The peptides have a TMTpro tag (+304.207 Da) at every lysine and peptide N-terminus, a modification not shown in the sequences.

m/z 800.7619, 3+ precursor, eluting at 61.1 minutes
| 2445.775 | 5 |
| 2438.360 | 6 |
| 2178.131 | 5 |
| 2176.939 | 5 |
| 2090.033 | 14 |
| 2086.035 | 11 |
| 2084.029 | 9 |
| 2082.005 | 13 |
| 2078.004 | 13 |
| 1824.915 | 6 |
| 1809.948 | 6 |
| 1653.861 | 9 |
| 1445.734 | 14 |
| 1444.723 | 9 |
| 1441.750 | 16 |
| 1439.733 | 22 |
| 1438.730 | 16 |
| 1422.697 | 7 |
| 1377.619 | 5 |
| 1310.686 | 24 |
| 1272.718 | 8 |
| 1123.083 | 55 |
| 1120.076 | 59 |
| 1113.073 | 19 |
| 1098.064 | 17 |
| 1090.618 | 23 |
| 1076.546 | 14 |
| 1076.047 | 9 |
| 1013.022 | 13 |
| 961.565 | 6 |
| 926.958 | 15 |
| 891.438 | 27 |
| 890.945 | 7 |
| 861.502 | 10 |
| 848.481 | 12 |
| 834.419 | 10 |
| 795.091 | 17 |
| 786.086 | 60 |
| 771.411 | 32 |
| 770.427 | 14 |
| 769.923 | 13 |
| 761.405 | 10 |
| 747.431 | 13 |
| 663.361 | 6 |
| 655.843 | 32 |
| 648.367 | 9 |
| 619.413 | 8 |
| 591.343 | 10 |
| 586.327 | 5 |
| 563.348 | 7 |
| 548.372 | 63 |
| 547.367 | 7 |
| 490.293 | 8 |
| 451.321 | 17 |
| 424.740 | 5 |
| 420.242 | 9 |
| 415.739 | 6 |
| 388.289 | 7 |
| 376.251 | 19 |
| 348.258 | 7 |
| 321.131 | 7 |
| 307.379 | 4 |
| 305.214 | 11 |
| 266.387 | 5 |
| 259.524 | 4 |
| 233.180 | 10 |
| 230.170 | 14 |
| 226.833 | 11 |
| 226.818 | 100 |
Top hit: unidentified

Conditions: The digest was prepared with trypsin. The instrument was Orbitrap Fusion Lumos.